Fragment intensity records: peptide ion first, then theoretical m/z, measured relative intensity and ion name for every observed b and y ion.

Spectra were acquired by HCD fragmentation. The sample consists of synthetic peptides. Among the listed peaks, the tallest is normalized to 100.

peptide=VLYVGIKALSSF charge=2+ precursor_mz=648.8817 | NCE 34
166.086 | 36.0 y1
213.160 | 100.0 b2
253.118 | 27.0 y2
340.150 | 5.0 y3
376.223 | 44.0 b3
453.234 | 1.0 y4
475.292 | 3.0 b4
524.271 | 2.0 y5
532.313 | 6.0 b5
645.397 | 3.0 b6
652.366 | 22.0 y6
765.451 | 6.0 y7
822.472 | 48.0 y8
844.529 | 5.0 b8
921.540 | 20.0 y9
957.613 | 4.0 b9
1044.645 | 2.0 b10
1084.604 | 19.0 y10
1197.688 | 2.0 y11

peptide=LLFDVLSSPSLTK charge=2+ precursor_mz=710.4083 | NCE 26
147.113 | 5.0 y1
227.175 | 77.0 b2
248.160 | 10.0 y2
361.245 | 2.0 y3
374.244 | 12.0 b3
448.277 | 3.0 y4
466.277 | 3.0 y9^2+
489.271 | 29.0 b4
545.329 | 28.0 y5
588.339 | 45.0 b5
597.324 | 21.0 y11^2+
632.361 | 40.0 y6
653.866 | 3.0 y12^2+
701.423 | 23.0 b6
719.393 | 100.0 y7
788.455 | 5.0 b7
832.477 | 94.0 y8
875.487 | 2.0 b8
931.546 | 22.0 y9
1046.573 | 31.0 y10
1193.641 | 52.0 y11
1306.725 | 2.0 y12

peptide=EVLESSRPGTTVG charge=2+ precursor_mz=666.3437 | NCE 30
175.108 | 16.0 y2
229.118 | 80.0 b2
276.155 | 5.0 y3
342.202 | 18.0 b3
471.245 | 6.0 b4
531.277 | 34.0 y6
552.288 | 9.0 y11^2+
579.293 | 4.0 b11^2+
687.378 | 14.0 y7
774.410 | 27.0 y8
801.410 | 28.0 b7
861.442 | 100.0 y9
955.484 | 3.0 b9
990.485 | 90.0 y10
1056.532 | 5.0 b10
1103.569 | 74.0 y11
1157.580 | 11.0 b11

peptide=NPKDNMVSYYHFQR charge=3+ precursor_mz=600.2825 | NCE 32
175.119 | 29.0 y1
212.103 | 6.0 b2
294.156 | 35.0 y4^2+
303.178 | 13.0 y2
375.688 | 17.0 y5^2+
450.246 | 67.0 y3
457.219 | 18.0 y6^2+
500.735 | 25.0 y7^2+
550.270 | 16.0 y8^2+
569.268 | 21.0 b5
587.305 | 83.0 y4
615.790 | 5.0 y9^2+
672.811 | 4.0 y10^2+
700.308 | 35.0 b6
730.325 | 39.0 y11^2+
750.368 | 66.0 y5
794.372 | 34.0 y12^2+
799.377 | 14.0 b7
842.899 | 19.0 y13^2+
886.409 | 6.0 b8
913.432 | 41.0 y6
1000.464 | 100.0 y7
1049.472 | 5.0 b9
1099.532 | 20.0 y8